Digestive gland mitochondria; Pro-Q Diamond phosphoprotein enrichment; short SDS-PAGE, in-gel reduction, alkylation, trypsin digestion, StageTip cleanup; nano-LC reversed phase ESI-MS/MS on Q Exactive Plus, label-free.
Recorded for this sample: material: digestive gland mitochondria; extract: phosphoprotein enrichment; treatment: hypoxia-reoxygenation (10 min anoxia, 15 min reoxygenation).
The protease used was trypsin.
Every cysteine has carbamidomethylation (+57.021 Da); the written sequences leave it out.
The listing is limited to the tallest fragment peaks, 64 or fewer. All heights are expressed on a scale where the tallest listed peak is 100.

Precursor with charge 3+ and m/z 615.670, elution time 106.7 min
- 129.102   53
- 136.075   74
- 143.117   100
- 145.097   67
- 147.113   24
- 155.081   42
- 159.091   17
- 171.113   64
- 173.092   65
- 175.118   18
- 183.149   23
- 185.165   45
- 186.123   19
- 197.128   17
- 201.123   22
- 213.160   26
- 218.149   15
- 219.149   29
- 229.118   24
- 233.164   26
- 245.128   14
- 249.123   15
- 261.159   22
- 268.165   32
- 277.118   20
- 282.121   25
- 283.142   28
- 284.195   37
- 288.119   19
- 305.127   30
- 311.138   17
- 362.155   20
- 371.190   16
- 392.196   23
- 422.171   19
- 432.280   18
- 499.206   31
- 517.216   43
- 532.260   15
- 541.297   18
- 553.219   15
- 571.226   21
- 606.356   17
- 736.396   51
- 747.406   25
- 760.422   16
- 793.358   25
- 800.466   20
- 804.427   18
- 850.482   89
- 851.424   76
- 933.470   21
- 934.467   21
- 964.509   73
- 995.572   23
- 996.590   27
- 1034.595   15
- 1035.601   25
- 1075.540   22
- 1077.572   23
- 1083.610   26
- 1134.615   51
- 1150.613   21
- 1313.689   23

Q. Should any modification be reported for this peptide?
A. The answer is no.

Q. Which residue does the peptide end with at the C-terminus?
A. K, lysine.

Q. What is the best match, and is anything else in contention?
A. TAIFVYDGKPFFIQAK (99%)

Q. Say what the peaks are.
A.
| m/z | ion |
|---|---|
| 129.102 | y1-H2O |
| 136.075 | imm(Y) |
| 145.097 | a2 |
| 147.113 | y1 |
| 155.081 | b2-H2O |
| 173.092 | b2 |
| 201.123 | y2-NH3 |
| 218.149 | y2 |
| 268.165 | b3-H2O |
| 392.196 | PFF internal |
| 606.356 | y5 |
| 736.396 | y6-NH3 |
| 850.482 | y7 |
| 1035.601 | y9 |
| 1075.540 | b10-NH3 |
| 1150.613 | y10 |
| 1313.689 | y11 |

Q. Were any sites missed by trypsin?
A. No missed cleavages.

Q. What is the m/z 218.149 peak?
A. The signal at m/z 218.149 is annotated y2: the last 2 residues (AK), charge 1+.